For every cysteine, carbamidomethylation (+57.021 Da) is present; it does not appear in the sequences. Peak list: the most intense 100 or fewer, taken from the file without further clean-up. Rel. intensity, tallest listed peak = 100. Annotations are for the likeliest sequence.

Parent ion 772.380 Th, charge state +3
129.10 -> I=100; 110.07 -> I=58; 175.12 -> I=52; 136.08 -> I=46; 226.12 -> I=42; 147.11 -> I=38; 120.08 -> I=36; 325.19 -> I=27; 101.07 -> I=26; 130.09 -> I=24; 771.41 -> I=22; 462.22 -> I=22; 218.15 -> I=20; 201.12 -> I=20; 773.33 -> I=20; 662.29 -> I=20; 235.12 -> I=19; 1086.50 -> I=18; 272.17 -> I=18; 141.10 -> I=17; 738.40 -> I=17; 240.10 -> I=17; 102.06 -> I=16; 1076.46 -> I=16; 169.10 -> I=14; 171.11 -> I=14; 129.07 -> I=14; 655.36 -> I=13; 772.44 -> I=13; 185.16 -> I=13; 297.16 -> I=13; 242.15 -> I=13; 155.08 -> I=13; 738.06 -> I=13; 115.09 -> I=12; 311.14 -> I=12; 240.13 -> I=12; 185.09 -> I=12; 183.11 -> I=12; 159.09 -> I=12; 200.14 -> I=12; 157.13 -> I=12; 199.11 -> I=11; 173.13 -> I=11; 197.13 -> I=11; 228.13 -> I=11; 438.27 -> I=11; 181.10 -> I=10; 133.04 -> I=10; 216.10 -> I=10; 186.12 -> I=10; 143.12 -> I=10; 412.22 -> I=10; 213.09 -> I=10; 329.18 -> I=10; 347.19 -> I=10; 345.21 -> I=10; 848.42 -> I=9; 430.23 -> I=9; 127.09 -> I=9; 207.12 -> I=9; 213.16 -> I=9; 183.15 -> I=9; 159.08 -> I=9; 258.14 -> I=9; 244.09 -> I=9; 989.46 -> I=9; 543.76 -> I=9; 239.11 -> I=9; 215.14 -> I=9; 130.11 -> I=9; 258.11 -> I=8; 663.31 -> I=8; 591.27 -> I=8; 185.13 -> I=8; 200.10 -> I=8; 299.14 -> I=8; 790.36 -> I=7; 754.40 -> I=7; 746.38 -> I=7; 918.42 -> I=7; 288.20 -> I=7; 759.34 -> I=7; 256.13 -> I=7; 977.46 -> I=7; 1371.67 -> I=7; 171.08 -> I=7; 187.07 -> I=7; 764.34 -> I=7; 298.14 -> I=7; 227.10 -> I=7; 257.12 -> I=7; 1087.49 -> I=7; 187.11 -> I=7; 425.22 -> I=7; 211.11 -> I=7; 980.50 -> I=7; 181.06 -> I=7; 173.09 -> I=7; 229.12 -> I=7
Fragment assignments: y1 (147.11), y2 (218.15), y3 (347.19), y4 (462.22), y5 (591.27), y6 (662.29), y7 (790.36), y8 (918.42), y9 (989.46), y10 (1086.50), y10++ (543.76), b2 (171.11), b3 (258.14), b5 (430.23), b8 (754.40), y1-H2O (129.10), y1-NH3 (130.09), y2-H2O (200.14), y2-NH3 (201.12), y3-H2O (329.18), b3-H2O (240.13), b5-H2O (412.22), a2 (143.12), int. SPA (256.13), int. APQ (297.16), int. PQV (325.19), int. PAQQ (425.22), int. PQVL (438.27), imm(Q) (101.07), imm(E) (102.06), y1-H2O M+1 (130.11)
Possible peptides:
* LGSTAPQVLSTSSPAQQAEN(+0.98)EAK - secure, 99%
Mods: deamidation on N20
Elemental formula: C96H159N27O39
Intensity explained: 36%
Bond coverage: 14 of 22
Species: Homo sapiens
Order not fixed by the main ion series: L1-G2, T4-A5, P6-V8, L9-S13

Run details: The sample analysed here came from Homo sapiens. Experimental condition: strain: ZR-75-1; material: cultured breast cancer cells; health: breast carcinoma cell line; method: label-free LC-MS/MS, Q Exactive. Digest: trypsin. The data were collected using HCD fragmentation.